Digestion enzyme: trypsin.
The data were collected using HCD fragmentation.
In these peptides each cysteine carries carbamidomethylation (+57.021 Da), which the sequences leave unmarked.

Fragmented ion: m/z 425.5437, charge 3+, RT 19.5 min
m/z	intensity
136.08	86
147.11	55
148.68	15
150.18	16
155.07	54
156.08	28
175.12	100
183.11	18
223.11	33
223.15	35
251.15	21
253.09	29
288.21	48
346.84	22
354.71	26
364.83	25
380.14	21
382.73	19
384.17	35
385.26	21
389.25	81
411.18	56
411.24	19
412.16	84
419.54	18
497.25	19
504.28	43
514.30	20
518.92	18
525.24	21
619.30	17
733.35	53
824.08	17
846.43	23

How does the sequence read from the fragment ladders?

At charge 3+, a precursor m/z of 425.5437 gives a neutral mass of 1273.609 Da.

y series | from C-terminus | start H2O + H+ (19.018):
y1 175.12: +156.10 = R
y2 288.21: +113.09 = L/I
y3 389.25: +101.04 = T
y4 504.28: +115.03 = D
y5 619.30: +115.02 = D
y6 733.35: +114.05 = N
y7 846.43: +113.08 = L/I
From the final y ion to the full peptide (MH+): 428.19 = a gap, left open

Reading, N- to C-terminus: (428.19 Da)LNDDTLR (unresolved stretches are given as masses). Each L may be isoleucine.

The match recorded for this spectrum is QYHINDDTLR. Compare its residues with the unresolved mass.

The gap of 428.19 is QYH, calculated 428.181.
The whole peptide comes to 1273.605 Da, against 1273.609 measured.

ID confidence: 0.99
Peak identities: immonium Y (136.08), y1 (175.12), internal HI (251.15), y2 (288.21), y3 (389.25), b3-H2O (411.18), b3-NH3 (412.16), precursor-H2O+++ (419.54), y4 (504.28), b4-NH3 (525.24), y5 (619.30), y6 (733.35), y7 (846.43)